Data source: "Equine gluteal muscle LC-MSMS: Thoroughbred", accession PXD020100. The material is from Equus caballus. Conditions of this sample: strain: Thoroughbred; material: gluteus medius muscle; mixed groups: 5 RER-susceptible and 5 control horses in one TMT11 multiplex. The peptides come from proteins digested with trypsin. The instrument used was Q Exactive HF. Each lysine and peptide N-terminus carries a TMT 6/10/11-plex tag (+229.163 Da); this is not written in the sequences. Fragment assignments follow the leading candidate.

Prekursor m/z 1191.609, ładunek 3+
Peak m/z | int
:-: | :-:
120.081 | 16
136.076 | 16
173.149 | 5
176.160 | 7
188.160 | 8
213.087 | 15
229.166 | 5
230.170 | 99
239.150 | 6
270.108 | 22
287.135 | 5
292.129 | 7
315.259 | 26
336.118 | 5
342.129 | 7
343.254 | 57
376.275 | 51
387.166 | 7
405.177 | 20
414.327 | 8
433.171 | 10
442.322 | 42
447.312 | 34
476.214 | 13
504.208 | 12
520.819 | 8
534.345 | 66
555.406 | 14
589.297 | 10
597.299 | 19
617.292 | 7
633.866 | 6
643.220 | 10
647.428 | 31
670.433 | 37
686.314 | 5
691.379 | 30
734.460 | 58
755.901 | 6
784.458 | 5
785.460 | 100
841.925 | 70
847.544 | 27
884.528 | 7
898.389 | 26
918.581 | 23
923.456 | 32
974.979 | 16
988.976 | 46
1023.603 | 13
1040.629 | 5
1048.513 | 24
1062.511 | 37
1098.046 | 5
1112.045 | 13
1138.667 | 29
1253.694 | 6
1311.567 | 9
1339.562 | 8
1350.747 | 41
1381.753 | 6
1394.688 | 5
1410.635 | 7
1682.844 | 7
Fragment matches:
376.275	y1
447.312	y2
534.345	y3
647.428	y4
734.460	y5
847.544	y6
918.581	y7
1138.667	y9
1253.694	y10
1350.747	y11
1394.688	y23^2
343.254	b1
442.322	b2
555.406	b3
670.433	b4
785.460	b5
884.528	b6
1040.629	b7
520.819	b7^2
633.866	b9^2
1381.753	b10
691.379	b10^2
755.901	b11^2
1682.844	b13
841.925	b13^2
923.456	b14^2
988.976	b15^2
1062.511	b16^2
1112.045	b17^2
1023.603	b7-NH3
315.259	a1
414.327	a2
213.087	int PD
270.108	int PDG
292.129	int GYA
336.118	int GDY
342.129	int PED
433.171	int PDGY
504.208	int PDGYA
617.292	int PDGYAL
643.220	int PEDEGD
120.081	immonium F
136.076	immonium Y
230.170	cleaved tag
Proposed peptide: LVIDDVRPEDEGDYMFVPDGYALSLSAK
Conf.: 99%
Alternatives: none close
Chemical formula: C155[13C]8H252N34[15N]2O51S
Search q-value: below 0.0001
Source protein: Myosin-binding protein C, fast-type (MYBPC2, A0A3Q2KR66)
Organism: Equus caballus
Precursor neutral mass: 3571.805 Da
Order not fixed by the main ion series: P8-E9, G12-D13, G20-Y21